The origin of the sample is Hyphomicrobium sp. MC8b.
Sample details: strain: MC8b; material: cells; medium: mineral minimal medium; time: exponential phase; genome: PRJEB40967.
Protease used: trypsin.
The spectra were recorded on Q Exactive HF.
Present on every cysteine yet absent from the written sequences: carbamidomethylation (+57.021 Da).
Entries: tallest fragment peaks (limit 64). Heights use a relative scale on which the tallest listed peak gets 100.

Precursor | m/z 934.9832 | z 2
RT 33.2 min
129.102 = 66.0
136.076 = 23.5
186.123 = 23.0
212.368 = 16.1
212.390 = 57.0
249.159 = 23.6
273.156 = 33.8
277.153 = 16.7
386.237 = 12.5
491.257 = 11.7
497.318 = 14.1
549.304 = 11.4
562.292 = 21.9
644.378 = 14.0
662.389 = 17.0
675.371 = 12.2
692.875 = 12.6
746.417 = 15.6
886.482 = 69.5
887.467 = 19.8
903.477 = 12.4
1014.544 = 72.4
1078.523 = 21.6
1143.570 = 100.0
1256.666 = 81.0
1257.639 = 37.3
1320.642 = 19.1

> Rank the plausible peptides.
1. IYSGKLEQGM[+15.9949]ALANTTR | 0.99

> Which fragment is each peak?
y4+ 491.26, y5+ 562.29, y6+ 675.37, y7+ 746.42, y10+ 1078.52, y12+ 1320.64, b2+ 277.15, b5+ 549.30, b6+ 662.39, y11-CH4SO+ 1143.57, b6-H2O+ 644.38, a2+ 249.16, internal-SGK 273.16, internal-SGKL 386.24, imm(Y) 136.08

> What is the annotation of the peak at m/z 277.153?
Ion: b2+. m/z: 277.153. Corresponds to the first 2 residues (IY), charge 1+.